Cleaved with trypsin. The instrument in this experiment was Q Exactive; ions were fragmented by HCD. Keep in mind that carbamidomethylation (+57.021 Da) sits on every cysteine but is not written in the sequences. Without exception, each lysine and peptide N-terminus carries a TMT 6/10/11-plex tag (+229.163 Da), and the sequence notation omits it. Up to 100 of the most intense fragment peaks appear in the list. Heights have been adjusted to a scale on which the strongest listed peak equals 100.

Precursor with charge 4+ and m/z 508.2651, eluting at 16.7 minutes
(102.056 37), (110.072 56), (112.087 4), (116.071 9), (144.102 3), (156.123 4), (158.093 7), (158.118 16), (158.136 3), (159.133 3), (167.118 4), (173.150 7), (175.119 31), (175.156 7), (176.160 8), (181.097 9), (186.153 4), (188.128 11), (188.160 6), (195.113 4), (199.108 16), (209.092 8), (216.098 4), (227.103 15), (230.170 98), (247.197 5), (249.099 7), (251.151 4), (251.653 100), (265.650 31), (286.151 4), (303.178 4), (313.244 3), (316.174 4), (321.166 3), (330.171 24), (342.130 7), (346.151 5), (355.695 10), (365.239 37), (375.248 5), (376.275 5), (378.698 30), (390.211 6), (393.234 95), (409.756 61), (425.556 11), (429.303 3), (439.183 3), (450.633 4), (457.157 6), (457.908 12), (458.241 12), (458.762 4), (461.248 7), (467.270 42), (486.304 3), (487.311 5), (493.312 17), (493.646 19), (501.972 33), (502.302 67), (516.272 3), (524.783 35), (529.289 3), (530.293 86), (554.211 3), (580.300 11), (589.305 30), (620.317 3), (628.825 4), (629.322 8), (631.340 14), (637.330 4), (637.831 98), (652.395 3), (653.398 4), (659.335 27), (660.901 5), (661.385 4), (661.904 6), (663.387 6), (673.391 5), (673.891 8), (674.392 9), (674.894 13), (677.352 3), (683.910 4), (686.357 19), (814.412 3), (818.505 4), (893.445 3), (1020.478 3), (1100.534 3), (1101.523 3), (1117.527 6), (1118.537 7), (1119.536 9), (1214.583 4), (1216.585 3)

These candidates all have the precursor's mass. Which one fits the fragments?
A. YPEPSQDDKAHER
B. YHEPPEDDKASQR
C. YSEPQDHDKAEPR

Result: B, YHEPPEDDKASQR.

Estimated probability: 0.99
Annotated peaks: imm(E) 102.056, imm(H) 110.072, imm(R-NH3) 112.087, y1-NH3 158.093, internal PP-CO 167.118, y1 175.119, internal PP 195.113, internal EP-CO 199.108, internal EP-H2O 209.092, internal SQ 216.098, internal EP 227.103, intact tag 230.170, b2^2 265.650, y2-NH3 286.151, y2 303.178, b3-H2O^2 321.166, b3^2 330.171, internal PED 342.130, a1 365.239, b4^2 378.698, y3 390.211, b1 393.234, y5^2 409.756, y9^3 425.556, internal KA 429.303, internal PPED 439.183, internal PEDD 457.157, y10^3 457.908, y10^3+i 458.241, y4 461.248, y6^2 467.270, a2 502.302, y7-NH3^2 516.272, y7^2 524.783, b2 530.293, internal PPEDD 554.211, y8-H2O^2 580.300, y8^2 589.305, y9-H2O^2 628.825, y9-NH3^2 629.322, a3 631.340, y9^2 637.831, b3 659.335, y10-H2O^2 677.352, y10^2 686.357, internal PEDDK 814.412, y5 818.505